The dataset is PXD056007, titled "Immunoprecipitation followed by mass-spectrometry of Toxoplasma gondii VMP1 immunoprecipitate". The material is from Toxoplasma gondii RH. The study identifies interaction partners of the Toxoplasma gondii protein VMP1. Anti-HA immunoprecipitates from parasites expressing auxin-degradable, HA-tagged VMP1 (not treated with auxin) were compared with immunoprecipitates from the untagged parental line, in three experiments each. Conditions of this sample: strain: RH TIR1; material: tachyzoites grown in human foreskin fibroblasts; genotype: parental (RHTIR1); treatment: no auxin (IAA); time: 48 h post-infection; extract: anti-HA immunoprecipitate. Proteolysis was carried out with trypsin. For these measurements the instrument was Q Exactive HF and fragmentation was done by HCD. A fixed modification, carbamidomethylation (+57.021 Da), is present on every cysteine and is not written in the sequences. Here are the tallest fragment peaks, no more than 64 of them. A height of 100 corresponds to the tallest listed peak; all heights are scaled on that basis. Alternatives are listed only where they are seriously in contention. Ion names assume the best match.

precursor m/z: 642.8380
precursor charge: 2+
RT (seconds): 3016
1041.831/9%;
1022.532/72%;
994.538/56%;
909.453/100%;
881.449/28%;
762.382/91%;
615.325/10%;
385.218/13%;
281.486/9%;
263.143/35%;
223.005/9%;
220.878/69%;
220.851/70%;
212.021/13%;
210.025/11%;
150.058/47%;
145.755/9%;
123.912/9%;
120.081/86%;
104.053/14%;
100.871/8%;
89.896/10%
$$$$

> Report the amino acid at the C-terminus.
M, that is, methionine.

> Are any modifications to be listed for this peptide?
Modifications to report: none.

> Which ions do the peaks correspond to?
150.058: y1+, 263.143: y2+, 385.218: b3+, 762.382: b6+, 909.453: b7+, 1022.532: b8+, 615.325: b5-H2O+, 881.449: a7+, 994.538: a8+, 104.053: M immonium, 120.081: F immonium

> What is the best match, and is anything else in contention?
1. RLDFTEFLLM [very high]

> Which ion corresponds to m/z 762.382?
At m/z 762.382 the ion is b6+, which denotes the first 6 residues (RLDFTE), charge 1+.

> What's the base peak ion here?
The peak at m/z 909.453 is assigned to b7+, which represents the first 7 residues (RLDFTEF), charge 1+.

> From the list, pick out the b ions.
b3, b6, b7 and b8.